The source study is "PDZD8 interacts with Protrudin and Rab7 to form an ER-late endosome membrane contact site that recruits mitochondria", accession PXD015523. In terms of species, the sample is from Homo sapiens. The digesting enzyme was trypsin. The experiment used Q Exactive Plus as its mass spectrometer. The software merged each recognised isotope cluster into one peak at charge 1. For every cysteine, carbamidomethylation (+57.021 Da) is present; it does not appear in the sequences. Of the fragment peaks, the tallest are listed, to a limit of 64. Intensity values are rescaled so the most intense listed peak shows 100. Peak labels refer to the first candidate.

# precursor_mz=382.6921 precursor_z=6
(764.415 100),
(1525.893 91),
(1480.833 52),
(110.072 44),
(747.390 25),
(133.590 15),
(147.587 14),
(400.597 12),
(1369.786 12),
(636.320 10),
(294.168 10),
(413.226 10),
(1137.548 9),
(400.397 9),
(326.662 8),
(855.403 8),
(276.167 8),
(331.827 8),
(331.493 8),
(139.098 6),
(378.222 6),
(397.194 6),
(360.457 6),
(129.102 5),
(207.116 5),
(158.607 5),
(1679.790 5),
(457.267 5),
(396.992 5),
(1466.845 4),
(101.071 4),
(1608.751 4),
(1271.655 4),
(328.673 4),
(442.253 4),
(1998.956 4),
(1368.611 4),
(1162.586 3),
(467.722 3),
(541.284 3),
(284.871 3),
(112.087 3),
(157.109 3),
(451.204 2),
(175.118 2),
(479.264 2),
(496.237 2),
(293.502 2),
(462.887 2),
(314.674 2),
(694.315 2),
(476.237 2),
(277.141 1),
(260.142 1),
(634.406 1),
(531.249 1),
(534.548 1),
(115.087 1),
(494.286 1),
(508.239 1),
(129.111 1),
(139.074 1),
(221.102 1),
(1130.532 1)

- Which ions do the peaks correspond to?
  {"101.071": "immonium Q", "110.072": "immonium H", "112.087": "immonium R-NH3", "129.111": "a1", "139.074": "b2-NH3^2+", "147.587": "b2^2+", "157.109": "y1-H2O", "175.118": "y1", "207.116": "y3^2+", "260.142": "b4^2+", "276.167": "y2", "277.141": "b2-NH3", "294.168": "b2", "328.673": "b5^2+", "331.493": "y9^3+", "331.827": "y9^3+ M+1", "413.226": "y3", "508.239": "y13^3+", "541.284": "y4", "855.403": "y8", "1162.586": "b9", "1368.611": "y12-NH3", "1608.751": "b13", "1679.790": "b14", "1998.956": "b17-NH3"}

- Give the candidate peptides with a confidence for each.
  RHPQHLHQQHHGDAAQHTR
Assignment confidence: 0.99
Runners-up: n/a

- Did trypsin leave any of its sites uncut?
  The peptide has 1, after R1.